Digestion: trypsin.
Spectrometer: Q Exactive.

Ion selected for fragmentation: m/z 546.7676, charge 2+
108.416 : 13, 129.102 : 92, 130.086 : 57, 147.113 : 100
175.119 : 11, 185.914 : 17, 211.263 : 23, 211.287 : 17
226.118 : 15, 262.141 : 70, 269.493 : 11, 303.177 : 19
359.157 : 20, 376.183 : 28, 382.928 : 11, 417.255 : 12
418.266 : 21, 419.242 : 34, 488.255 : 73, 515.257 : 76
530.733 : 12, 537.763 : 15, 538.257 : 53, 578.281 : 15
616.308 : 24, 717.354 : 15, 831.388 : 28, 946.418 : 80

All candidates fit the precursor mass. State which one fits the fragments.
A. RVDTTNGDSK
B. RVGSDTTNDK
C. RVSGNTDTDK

(B)
b and y ion matches: 2 for A, 9 for B and 4 for C.

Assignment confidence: very high, 99%
Annotation: y1 (147.113) | y2 (262.141) | y3 (376.183) | y5 (578.281) | b5 (515.257) | b6 (616.308) | b7 (717.354) | b8 (831.388) | b9 (946.418) | y1-H2O (129.102) | y1-NH3 (130.086) | y3-NH3 (359.157) | precursor-H2O²⁺ (537.763) | precursor-NH3²⁺ (538.257)